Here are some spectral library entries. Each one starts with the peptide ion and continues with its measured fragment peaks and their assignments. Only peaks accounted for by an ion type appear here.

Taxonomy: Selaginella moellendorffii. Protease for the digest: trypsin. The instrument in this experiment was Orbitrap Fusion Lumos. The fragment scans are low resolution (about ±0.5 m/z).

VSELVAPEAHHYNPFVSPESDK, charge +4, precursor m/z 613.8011
575.45	272	y(5)
576.56	135	y(5) 13C
662.47	410	y(6)
663.47	183	y(6) 13C
675.74	583	y(18)+++
713.22	319	y(19)+++
756.48	999	y(20)+++
761.60	413	y(7)
762.52	254	y(7) 13C
846.87	530	b(15)++
896.42	283	b(16)++ or b(9)
Confidence: very high

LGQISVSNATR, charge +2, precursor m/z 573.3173
276.28	33	y(2)
299.23	242	b(3)
384.36	128	a(4)
412.37	211	b(4)
461.44	137	y(4)
479.56	116	y(9)-H2O++
481.42	41	b(5)-H2O
488.47	133	y(9)++
499.46	112	b(5)
517.01	60	y(10)++
548.41	493	y(5)
549.41	98	y(5) 13C
564.74	319	precursor-H2O++
580.53	63	b(6)-H2O
598.49	91	b(6)
647.48	324	y(6)
648.43	91	y(6) 13C
685.58	49	b(7)
734.55	999	y(7)
735.53	328	y(7) 13C
782.60	85	b(8)-NH3
783.57	33	b(8)-NH3 13C
847.66	383	y(8)
848.66	159	y(8) 13C
853.62	50	b(9)-NH3
870.72	63	b(9)
971.71	37	b(10)
1032.80	33	y(10)
Confidence: very high